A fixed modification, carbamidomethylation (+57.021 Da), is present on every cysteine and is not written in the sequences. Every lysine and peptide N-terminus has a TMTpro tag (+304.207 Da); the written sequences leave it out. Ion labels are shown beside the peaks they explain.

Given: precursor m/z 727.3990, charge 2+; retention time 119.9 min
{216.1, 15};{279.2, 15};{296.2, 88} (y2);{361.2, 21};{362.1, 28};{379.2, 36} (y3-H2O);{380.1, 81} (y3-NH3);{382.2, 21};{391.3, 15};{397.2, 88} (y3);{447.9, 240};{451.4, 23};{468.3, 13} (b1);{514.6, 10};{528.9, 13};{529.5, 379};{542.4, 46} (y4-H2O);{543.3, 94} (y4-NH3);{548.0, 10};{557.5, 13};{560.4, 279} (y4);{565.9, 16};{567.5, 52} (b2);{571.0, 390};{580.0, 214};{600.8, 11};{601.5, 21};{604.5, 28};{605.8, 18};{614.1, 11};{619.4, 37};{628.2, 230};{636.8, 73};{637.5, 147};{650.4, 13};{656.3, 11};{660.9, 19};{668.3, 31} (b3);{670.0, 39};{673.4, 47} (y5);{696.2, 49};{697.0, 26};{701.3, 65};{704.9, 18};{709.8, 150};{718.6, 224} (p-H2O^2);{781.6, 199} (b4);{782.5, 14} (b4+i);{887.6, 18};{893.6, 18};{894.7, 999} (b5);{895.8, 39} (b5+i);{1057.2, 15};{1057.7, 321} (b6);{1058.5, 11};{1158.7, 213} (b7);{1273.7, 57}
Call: YVTLIYTNY (99%)
Elemental formula: C64[13C]7H105N11[15N]2O19
Monoisotopic mass: 1452.7825 Da
Mass error: +0.6 ppm
Bonds covered: 7 of 8
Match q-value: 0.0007
Neutral mass: 1452.783 Da
Cleavage: one end was not made by the enzyme
Stretches of unproven order: N8-Y9

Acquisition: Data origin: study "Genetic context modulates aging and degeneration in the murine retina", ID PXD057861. Organism(s): Mus musculus. Experimental condition: material: retina; mixed conditions: nine mouse strains at 4, 12 and 18 months, both sexes, plus pooled carrier channel. The digest was prepared with trypsin. Spectra were acquired by CID fragmentation; the instrument was Orbitrap Eclipse. The fragment scans are low resolution (about ±0.5 m/z).